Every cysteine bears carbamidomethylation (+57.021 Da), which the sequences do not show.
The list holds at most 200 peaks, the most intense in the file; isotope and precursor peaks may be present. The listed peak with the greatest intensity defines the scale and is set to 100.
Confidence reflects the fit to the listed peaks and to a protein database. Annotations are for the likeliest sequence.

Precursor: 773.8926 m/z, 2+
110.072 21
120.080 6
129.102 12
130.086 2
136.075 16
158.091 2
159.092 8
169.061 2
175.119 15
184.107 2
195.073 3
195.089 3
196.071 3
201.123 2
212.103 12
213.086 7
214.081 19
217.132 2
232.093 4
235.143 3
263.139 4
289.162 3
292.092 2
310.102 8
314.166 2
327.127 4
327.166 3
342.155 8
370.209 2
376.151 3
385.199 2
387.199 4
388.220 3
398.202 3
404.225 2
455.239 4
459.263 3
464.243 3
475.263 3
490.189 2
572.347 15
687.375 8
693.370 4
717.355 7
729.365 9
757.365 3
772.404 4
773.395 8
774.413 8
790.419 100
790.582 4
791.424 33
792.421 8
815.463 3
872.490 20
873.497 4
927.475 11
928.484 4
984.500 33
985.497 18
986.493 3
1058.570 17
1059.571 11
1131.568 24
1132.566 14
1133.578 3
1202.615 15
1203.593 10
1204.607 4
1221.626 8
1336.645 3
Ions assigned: 175.12 -> y1; 404.23 -> y4; 475.26 -> y5; 693.37 -> y7; 790.42 -> y8; 927.48 -> y9; 464.24 -> y9^2; 984.50 -> y10; 1131.57 -> y11; 1202.62 -> y12; 232.09 -> b3; 757.37 -> b8; 158.09 -> y1-NH3; 387.20 -> y4-NH3; 455.24 -> y9-H2O^2; 214.08 -> b3-H2O; 327.17 -> b4-H2O; 398.20 -> b5-H2O; 729.37 -> a8; 195.09 -> int(GH); 201.12 -> int(SL); 342.16 -> int(FGH); 110.07 -> imm H; 120.08 -> imm F; 791.42 -> y8 M+1; 792.42 -> y8 M+2; 928.48 -> y9 M+1; 985.50 -> y10 M+1; 986.49 -> y10 M+2; 1132.57 -> y11 M+1; 1133.58 -> y11 M+2
Proposed sequence: GSSLAFGHPFAATGAR
Confidence in the match: 99%
Modified residues: none | Precursor mass error: +1.2 ppm | Matched intensity: 61% | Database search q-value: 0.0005 | Observed mass: 1545.771 Da

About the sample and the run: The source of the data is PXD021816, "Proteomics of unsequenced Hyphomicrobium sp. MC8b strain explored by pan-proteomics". This one is from Hyphomicrobium sp. MC8b. Proteins were digested with trypsin. Mass spectrometer: Q Exactive HF.